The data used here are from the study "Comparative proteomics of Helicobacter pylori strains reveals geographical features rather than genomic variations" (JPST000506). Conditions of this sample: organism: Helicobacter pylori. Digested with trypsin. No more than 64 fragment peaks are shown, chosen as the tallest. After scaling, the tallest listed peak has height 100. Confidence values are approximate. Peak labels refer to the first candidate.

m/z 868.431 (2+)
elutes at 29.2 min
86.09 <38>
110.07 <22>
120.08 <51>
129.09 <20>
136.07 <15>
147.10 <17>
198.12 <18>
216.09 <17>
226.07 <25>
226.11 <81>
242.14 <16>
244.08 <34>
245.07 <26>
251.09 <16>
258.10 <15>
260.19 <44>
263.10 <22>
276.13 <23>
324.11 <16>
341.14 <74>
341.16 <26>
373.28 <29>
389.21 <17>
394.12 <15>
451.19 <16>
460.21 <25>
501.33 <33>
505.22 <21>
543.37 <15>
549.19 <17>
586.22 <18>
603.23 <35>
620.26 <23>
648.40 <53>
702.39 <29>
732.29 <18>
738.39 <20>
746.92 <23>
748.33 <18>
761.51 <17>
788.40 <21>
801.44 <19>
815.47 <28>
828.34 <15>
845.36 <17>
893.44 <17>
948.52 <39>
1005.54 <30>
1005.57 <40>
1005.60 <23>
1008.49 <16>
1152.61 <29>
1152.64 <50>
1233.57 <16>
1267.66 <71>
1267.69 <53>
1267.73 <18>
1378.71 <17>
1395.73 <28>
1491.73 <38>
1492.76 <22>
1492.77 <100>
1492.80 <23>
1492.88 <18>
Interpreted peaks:
1492.77  y12
341.14  b3
1267.66  y10
648.40  y5
1152.64  y9
1005.57  y8
501.33  y4
373.28  y3
1395.73  y11
738.39  y12-NH3²⁺
732.29  PQDFDE internal
1378.71  y11-NH3
451.19  b4-H2O
Peptide matches:
1) ENPQDFDELFQILK | 0.99
Chemical formula: C79H118N18O26 | Calculated monoisotopic mass: 1734.8465 Da | Intensity explained: 30% | From protein: Uncharacterized protein (HG562_03295, A0AAE7P6L3) | Protein positions: 66-79 | Precursor neutral mass: 1734.847 Da | Residues whose order the peaks leave open: E1-N2, D7-L9, I12-K14